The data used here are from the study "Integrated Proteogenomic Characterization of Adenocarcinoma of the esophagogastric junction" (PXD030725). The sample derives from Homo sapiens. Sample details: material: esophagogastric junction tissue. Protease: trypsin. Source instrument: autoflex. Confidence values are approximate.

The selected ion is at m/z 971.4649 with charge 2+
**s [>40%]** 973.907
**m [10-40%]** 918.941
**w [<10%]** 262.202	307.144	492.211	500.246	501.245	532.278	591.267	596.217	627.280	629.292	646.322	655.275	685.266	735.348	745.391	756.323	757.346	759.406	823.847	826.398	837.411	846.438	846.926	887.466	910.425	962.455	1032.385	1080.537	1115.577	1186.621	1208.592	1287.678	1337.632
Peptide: YSSM[Oxidation]GITADLQLNTANAR
P(correct): 90%
Chemical formula: C80H132N24O30S | Mass error: -5.6 ppm | Intensity explained: 17% | Bonds covered: 8 of 17 | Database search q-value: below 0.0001 | Observed mass: 1940.915 Da | Residues the ladder does not order: Y1-S2, S3-I6, D9-L10, T14-R18
Assigned peaks: y5 = 532.28 | y6 = 646.32 | y7 = 759.41 | y8 = 887.47 | y10 = 1115.58 | y11 = 1186.62 | y12 = 1287.68 | y16^2 = 846.44 | b6 = 655.28 | b7 = 756.32 | y6-NH3 = 629.29 | y16-H2O^2 = 837.41 | a6 = 627.28 | precursor-H2O^2 = 962.46